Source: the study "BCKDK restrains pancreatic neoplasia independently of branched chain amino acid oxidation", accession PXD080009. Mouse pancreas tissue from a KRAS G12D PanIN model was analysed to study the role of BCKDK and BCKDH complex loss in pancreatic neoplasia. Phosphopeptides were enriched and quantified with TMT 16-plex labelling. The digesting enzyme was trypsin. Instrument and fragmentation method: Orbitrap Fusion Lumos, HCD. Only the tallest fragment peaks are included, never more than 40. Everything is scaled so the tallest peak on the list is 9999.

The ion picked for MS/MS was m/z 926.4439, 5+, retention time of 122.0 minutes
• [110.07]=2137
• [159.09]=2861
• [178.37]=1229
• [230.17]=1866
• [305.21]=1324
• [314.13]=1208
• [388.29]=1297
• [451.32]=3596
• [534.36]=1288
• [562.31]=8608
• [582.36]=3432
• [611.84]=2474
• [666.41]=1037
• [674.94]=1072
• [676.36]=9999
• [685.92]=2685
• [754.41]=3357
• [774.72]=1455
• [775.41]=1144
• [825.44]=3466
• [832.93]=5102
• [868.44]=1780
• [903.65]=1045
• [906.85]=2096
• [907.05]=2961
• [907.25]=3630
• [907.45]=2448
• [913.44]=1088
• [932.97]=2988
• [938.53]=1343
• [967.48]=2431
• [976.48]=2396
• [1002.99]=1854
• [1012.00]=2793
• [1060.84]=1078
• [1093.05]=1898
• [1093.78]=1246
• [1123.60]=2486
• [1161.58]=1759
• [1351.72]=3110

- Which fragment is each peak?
  y1 +K(tmtpro) 451.32
y2 +M 582.36
y4 +GD 754.41
y5 +A 825.44
y6 +L 938.53
y7^2 +K(tmtpro) 685.92
b7 1123.60
b7^2 562.31
b8^2 +V 611.84
b9 +E 1351.72
b9^2 676.36
b11^2 +PT 775.41
b12^2 +D 832.93
b13^2 +A 868.44
b14^2 +E 932.97
b15^2 +S 976.48
b16^2 +A 1012.00
y14-H3PO4^2 1093.05
y15-H3PO4^2 1161.58
b15-H2O^2 967.48
b16-H2O^2 1002.99
parent-H3PO4^5 906.85
internal PTD 314.13
immonium H 110.07
immonium W 159.09
tag ion 305.21
parent-H3PO4^5 iso1 907.05
parent-H3PO4^5 iso2 907.25
parent-H3PO4^5 iso3 907.45

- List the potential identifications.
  {"(tmtpro)-REFITGDVEPTDAESAWHS(ph)ENEEEDK(tmtpro)LAGDMK(tmtpro)": "90%", "(tmtpro)-REFITGDVEPTDAES(ph)AWHSENEEEDK(tmtpro)LAGDMK(tmtpro)": "10%"}
Same sequence; the site is what is uncertain.

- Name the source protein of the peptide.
  Nucleosome assembly protein 1-like 4 (Nap1l4, Q78ZA7), residues 107 to 138.